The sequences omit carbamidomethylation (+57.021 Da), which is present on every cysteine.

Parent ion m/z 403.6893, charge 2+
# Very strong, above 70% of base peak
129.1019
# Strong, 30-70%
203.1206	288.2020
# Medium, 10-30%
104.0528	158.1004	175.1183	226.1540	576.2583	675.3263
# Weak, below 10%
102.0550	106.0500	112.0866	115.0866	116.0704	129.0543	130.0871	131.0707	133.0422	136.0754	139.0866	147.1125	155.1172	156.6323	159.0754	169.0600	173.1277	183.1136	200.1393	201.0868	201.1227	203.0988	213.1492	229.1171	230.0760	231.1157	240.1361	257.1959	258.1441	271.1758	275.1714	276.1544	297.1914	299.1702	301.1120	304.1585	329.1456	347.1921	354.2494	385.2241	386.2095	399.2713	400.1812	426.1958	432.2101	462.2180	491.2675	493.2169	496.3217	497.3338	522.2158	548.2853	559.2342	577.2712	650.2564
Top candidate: MVNDAEK - very strong, 99%
Mods: none | Formula: C32H55N9O13S | Protein's organism: Homo sapiens | Order not shown by the fragments: none
Fragment assignments: 102.0550 (immonium E), 104.0528 (immonium M), 129.1019 (y1-H2O), 130.0871 (y1-NH3), 147.1125 (y1), 203.1206 (a2), 231.1157 (b2), 258.1441 (y2-H2O), 276.1544 (y2), 301.1120 (int NDA), 329.1456 (int VND), 347.1921 (y3), 400.1812 (int VNDA), 462.2180 (y4), 559.2342 (y5-NH3), 576.2583 (y5), 675.3263 (y6)

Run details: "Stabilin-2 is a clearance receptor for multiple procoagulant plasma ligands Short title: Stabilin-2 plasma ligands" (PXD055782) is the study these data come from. In terms of species, the sample is from Homo sapiens. Recorded for this sample: material: cultured cells incubated with human plasma; treatment: human plasma and biotin (TurboID proximity labeling); extract: streptavidin pull-down of biotinylated proteins. The peptides come from proteins digested with trypsin. Acquisition details: instrument Q Exactive, fragmentation HCD.